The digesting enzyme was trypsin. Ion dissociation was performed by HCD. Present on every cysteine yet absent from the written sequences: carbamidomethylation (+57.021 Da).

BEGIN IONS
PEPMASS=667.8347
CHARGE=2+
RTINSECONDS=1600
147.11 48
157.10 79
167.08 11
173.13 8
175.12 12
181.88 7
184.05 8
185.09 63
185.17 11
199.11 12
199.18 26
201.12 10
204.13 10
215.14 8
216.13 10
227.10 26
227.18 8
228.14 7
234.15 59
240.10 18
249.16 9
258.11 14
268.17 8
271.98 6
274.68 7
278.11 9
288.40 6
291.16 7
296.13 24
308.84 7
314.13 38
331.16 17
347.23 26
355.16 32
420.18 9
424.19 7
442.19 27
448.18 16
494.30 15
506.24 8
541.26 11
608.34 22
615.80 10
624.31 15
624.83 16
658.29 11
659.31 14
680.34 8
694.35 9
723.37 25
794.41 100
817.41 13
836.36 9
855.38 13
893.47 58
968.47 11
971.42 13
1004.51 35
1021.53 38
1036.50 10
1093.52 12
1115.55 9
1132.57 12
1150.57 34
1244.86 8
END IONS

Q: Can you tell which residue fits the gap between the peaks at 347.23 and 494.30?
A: A gap of 147.07 fits phenylalanine (F), residue mass 147.07.

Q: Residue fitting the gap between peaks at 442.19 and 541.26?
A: A difference of 99.07 is observed; it matches valine (V), residue mass 99.07.

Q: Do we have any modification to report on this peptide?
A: Nope.

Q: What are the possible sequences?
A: SPEQVADNFISK
How sure: confident, 99%
Also possible: n/a

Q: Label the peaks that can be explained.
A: {"147.11": "y1", "234.15": "y2", "347.23": "y3", "494.30": "y4", "608.34": "y5", "723.37": "y6", "794.41": "y7", "893.47": "y8", "1021.53": "y9", "1150.57": "y10", "624.31": "y11^2", "185.09": "b2", "314.13": "b3", "442.19": "b4", "541.26": "b5", "216.13": "y2-18", "1004.51": "y9-17", "1132.57": "y10-18", "615.80": "y11-17^2", "167.08": "b2-18", "296.13": "b3-18", "424.19": "b4-18", "971.42": "b9-17", "157.10": "a2", "659.31": "precursor-17^2", "173.13": "internal-IS-28", "199.11": "internal-PE-28", "201.12": "internal-IS", "227.10": "internal-PE", "228.14": "internal-QV", "240.10": "internal-EQ-18", "258.11": "internal-EQ", "355.16": "internal-PEQ", "448.18": "internal-ADNF"}

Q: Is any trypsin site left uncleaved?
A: No missed sites.

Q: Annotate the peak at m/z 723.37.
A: m/z 723.37 is identified as y6, representing the last 6 residues (DNFISK), charge 1+.